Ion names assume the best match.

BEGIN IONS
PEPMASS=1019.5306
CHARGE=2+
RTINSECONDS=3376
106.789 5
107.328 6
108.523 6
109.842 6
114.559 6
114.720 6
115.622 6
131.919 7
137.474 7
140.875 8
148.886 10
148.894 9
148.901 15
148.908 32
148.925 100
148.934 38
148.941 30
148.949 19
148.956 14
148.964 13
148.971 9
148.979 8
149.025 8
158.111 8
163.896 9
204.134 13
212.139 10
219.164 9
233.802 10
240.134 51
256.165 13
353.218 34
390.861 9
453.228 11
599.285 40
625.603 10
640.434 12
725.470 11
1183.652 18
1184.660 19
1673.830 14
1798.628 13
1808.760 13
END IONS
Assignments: y2 204.134, a2 212.139, b2 240.134, b3 353.218, b5 599.285, y6 640.434, y11 1183.652, y11 isotope 1184.660
Top candidate: [Delta:H(2)C(2)]-VNLMDAANPETDTPIIIGK (about even, 40%)

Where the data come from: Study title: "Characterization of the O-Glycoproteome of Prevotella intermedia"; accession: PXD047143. The sample material stems from Prevotella intermedia ATCC 25611 = DSM 20706. Proteolytic enzyme: trypsin. The instrument was Orbitrap Fusion Lumos.